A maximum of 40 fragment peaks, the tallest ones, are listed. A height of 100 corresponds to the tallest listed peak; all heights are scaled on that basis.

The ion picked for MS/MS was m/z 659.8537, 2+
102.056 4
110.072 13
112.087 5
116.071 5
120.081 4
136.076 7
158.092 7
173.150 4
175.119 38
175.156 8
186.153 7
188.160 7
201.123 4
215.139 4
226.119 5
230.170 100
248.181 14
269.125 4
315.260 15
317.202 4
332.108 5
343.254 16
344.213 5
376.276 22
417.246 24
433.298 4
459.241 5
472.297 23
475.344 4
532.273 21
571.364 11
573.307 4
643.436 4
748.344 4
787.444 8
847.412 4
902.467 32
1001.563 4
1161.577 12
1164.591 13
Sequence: (+229.16)-LEVTDDLER
Est. probability: 99%
Modified residues: a TMT 6/10/11-plex tag on the N-terminus
Calculated monoisotopic mass: 1317.6979 Da
Intensity explained: 66%
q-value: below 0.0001
Fragment annotation: 102.056 immonium E | 112.087 immonium R-NH3 | 158.092 y1-NH3 | 175.119 y1 | 201.123 int VT | 230.170 whole tag | 315.260 a1 | 332.108 int TDD | 343.254 b1 | 417.246 y3 | 472.297 b2 | 532.273 y4 | 571.364 b3 | 748.344 y6 | 787.444 b5 | 847.412 y7 | 902.467 b6

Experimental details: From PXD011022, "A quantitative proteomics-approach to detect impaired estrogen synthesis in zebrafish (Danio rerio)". The sample analysed here came from Danio rerio. Sample conditions: material: testis; time: 21 days exposure. Enzyme: trypsin. Source instrument: Q Exactive.